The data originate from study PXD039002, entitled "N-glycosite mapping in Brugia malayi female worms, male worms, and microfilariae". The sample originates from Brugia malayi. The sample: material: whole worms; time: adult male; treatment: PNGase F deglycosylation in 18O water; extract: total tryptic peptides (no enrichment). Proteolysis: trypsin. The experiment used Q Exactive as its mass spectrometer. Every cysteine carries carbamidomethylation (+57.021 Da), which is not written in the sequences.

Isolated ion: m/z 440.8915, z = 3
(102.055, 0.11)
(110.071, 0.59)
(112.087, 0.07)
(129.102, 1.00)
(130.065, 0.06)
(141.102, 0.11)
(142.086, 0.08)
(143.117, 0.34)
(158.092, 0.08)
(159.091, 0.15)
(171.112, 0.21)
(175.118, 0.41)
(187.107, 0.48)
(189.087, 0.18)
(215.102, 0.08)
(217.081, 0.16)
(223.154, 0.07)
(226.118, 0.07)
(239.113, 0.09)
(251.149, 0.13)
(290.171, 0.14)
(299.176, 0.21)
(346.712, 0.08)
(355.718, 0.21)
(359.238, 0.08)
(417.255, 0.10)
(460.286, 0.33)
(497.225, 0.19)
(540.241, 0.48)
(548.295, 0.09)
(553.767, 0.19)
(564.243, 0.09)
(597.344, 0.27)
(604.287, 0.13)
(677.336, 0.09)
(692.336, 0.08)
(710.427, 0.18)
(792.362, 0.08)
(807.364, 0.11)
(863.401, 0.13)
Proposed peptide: LKSEADEMNKR
Posterior probability: 0.99
Other contenders: none
Mods: none; Monoisotopic mass: 1319.6503 Da; Error: +1.8 ppm; Matched intensity: 23%; Bond coverage: 8 of 10; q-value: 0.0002; Stretches of unproven order: S3-E4, N9-K10
Labelled peaks: 102.055 = Imm-E | 112.087 = Imm-R-17 | 158.092 = y1-17 | 175.118 = y1 | 417.255 = y3 | 540.241 = y9^2 | 548.295 = y4 | 604.287 = y10^2 | 677.336 = y5 | 792.362 = y6 | 863.401 = y7
Apparently also in the isolation window: AVLHTALR, charge 2, m/z 440.77; its peaks: 171.112 = b2 | 359.238 = y3 | 460.286 = y4 | 597.344 = y5 | 710.427 = y6